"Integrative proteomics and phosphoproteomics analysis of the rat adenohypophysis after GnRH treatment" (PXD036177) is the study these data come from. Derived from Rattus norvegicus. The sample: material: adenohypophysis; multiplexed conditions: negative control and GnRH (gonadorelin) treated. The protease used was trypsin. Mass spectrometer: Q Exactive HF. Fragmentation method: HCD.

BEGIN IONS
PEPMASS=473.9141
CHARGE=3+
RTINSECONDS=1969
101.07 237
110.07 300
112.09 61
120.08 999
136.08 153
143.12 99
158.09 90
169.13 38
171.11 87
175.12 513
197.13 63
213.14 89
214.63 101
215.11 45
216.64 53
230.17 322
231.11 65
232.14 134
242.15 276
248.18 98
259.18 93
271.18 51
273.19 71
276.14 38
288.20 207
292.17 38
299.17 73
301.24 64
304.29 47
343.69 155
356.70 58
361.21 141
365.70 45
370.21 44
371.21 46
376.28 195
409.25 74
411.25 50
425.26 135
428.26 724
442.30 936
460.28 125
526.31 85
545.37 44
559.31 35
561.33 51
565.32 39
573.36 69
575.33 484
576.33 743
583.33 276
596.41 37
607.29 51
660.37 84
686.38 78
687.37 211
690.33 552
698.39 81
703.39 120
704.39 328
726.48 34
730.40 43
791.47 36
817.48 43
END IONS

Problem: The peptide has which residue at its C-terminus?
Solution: The residue is arginine (R).

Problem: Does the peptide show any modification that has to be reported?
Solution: Yes, the following: a TMT 6/10/11-plex tag on the N-terminus.

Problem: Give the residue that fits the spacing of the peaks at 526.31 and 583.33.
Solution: gap=57.02; residue=glycine (G); residue mass=57.02

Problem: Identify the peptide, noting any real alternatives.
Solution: [TMT6plex]-MVDDFGTHLR
Confidence: 99%

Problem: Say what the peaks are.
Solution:
- 110.07: imm H
- 112.09: imm R-NH3
- 120.08: imm F
- 158.09: y1-NH3
- 175.12: y1
- 213.14: y3++
- 230.17: whole tag
- 271.18: y2-NH3
- 288.20: y2
- 292.17: y5++
- 356.70: y6-H2O++
- 361.21: b1
- 365.70: y6++
- 425.26: y3
- 460.28: b2
- 526.31: y4
- 565.32: y5-H2O
- 583.33: y5
- 690.33: b4
- 730.40: y6

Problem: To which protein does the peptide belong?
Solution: Sorting nexin 13 (Snx13, A0A8I6GI34), residues 337 to 346 (other genes whose proteins hold it: 1).

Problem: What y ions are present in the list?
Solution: y1, y2, y3, y4, y5 and y6.

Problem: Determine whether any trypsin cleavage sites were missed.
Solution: Count: 0.

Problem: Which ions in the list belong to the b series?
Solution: b1, b2 and b4.